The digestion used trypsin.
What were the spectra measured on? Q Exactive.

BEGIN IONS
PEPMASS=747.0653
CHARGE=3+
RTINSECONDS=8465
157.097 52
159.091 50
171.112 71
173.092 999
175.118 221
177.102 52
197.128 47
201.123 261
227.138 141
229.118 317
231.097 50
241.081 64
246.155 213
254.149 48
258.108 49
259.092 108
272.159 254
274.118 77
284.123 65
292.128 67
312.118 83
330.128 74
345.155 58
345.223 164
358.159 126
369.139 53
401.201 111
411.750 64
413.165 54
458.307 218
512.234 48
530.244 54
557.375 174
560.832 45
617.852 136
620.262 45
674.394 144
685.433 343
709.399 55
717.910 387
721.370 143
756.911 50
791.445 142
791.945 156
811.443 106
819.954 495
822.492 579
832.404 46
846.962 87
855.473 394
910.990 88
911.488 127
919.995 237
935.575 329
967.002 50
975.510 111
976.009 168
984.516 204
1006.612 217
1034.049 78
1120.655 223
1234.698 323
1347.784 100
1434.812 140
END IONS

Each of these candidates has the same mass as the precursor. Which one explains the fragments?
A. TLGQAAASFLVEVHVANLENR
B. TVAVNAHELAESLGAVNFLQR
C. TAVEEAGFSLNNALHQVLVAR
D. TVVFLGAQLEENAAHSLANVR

Option: C; peptide: TAVEEAGFSLNNALHQVLVAR. Matched b and y fragment ions: 5 for A, 5 for B, 28 for C and 2 for D.

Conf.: high, 99%
Marked peaks: 173.092 b2, 822.492 y7, 819.954 y15^2+, 855.473 y16^2+, 717.910 y13^2+, 685.433 y6, 935.575 y8, 1234.698 y11, 229.118 internal VE, 201.123 internal SL, 272.159 b3, 919.995 y17^2+, 1120.655 y10, 175.118 y1, 458.307 y4, 1006.612 y9, 246.155 y2, 984.516 y18^2+, 557.375 y5, 976.009 y18-NH3^2+, 345.223 y3, 791.945 y14^2+ M+1, 674.394 y12^2+, 791.445 y14^2+, 1434.812 y13, 617.852 y11^2+, 911.488 y17-NH3^2+, 358.159 internal VEE, 401.201 b4, 975.510 y18-H2O^2+, 259.092 internal EE, 811.443 y15-NH3^2+, 1347.784 y12, 910.990 y17-H2O^2+, 846.962 y16-NH3^2+, 312.118 internal EEA-H2O, 1034.049 y19^2+, 274.118 internal GFS-H2O, 330.128 internal EEA, 171.112 internal AV, 292.128 internal GFS, 241.081 internal EE-H2O, 411.750 y7^2+, 709.399 y13-NH3^2+, 530.244 b5, 231.097 internal EE-CO, 258.108 internal EAG, 512.234 b5-H2O, 254.149 b3-H2O, 560.832 y10^2+